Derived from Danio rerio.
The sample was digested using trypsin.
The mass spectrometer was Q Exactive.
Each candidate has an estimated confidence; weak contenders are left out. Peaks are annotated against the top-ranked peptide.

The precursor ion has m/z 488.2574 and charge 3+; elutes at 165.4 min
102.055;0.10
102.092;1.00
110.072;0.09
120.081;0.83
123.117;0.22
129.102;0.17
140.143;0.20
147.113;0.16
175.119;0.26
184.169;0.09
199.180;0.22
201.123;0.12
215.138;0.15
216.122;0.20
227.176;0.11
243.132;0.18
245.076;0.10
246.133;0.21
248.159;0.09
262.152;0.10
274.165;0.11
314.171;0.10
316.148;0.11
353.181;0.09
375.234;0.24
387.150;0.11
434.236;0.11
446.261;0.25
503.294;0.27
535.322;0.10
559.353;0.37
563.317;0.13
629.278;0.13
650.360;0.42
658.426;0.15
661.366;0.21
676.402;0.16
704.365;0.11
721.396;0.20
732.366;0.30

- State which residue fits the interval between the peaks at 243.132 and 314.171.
  A difference of 71.039 is observed; it matches alanine (A), residue mass 71.037.

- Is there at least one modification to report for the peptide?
  No.

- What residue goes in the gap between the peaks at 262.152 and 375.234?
  The gap is 113.082, which matches leucine or isoleucine (L/I), residue mass 113.084.

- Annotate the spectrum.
  175.12,y1
262.15,y2
375.23,y3
503.29,y4
650.36,y5
721.40,y6
243.13,b2
314.17,b3
629.28,b6
704.37,y6-NH3
215.14,a2
387.15,int. AAED
102.06,imm(E)
120.08,imm(F)

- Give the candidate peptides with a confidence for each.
  LEAAEDIAFQLSR (99%)

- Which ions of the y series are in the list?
  y1, y2, y3, y4, y5 and y6.

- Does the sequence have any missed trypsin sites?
  There are none.